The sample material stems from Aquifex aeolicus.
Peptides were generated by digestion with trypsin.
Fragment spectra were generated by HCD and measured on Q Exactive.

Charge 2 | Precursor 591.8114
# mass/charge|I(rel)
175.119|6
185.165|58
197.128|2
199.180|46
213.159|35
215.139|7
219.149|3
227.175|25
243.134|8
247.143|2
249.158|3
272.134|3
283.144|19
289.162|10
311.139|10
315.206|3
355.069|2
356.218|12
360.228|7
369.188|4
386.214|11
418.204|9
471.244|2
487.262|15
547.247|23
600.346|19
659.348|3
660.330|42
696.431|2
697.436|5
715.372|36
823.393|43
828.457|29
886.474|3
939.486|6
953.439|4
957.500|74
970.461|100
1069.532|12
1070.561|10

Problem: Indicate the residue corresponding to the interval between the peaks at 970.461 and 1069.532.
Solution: A gap of 99.071 fits valine (V), residue mass 99.068.

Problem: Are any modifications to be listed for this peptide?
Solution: Negative.

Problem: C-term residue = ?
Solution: The residue is arginine (R).

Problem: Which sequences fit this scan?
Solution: IVFYIEENR (0.99)

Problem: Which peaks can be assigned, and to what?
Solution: y1 (175.119); a2 (185.165); b2 (213.159); internal-IE-28 (215.139); internal-VF-28 (219.149); internal-IE (243.134); internal-VF (247.143); y2-17 (272.134); internal-FY-28 (283.144); y2 (289.162); internal-FY (311.139); b3 (360.228); y3 (418.204); y4 (547.247); y5 (660.330); y6 (823.393); y7-17 (953.439); y7 (970.461); y8 (1069.532)
Probable second peptide in the scan: IIEIDITPNR/2 at m/z 592.34, with b2 (227.175); b3 (356.218); y3 (386.214); y4 (487.262); y5 (600.346); y6 (715.372); y7 (828.457); y8 (957.500)